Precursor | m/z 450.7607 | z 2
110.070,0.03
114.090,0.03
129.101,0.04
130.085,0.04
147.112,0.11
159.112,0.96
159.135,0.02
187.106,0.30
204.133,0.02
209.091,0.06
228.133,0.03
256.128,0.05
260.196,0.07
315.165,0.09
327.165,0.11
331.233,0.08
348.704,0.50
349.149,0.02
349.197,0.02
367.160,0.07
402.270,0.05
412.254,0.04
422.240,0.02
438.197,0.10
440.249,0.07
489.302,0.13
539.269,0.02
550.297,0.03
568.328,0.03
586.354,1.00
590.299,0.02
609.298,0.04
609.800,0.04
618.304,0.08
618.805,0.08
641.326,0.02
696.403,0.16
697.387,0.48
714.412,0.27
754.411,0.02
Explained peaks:
m/z 147.112: y1+
m/z 260.196: y2+
m/z 331.233: y3+
m/z 402.270: y4+
m/z 489.302: y5+
m/z 586.354: y6+
m/z 714.412: y7+
m/z 187.106: b2+
m/z 315.165: b3+
m/z 641.326: b7+
m/z 754.411: b8+
m/z 129.101: y1-H2O+
m/z 130.085: y1-NH3+
m/z 696.403: y7-H2O+
m/z 697.387: y7-NH3+
m/z 348.704: y7-H2O++
m/z 349.197: y7-NH3++
m/z 159.112: a2+
m/z 228.133: VQ internal
m/z 256.128: PSA internal
m/z 327.165: PSAA internal
m/z 440.249: PSAAL internal
Peptide: SVQPSAALK, very strong, 99%
PTMs: none | Elemental formula: C39H69N11O13 | Calculated monoisotopic mass: 899.5076 Da | Precursor mass error: -0.9 ppm | Explained intensity: 86% | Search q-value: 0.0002 | Measured neutral mass: 899.507 Da | Stretches of unproven order: S1-V2

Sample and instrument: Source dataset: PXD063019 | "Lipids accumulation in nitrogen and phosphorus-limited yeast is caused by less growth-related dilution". The study covers Yarrowia lipolytica and Rhodotorula toruloides. The sample: strain: IFO0880; material: cells; method: label-free data-dependent acquisition, Orbitrap Fusion Lumos. Proteins were cut into peptides with trypsin. Precursors were fragmented using HCD.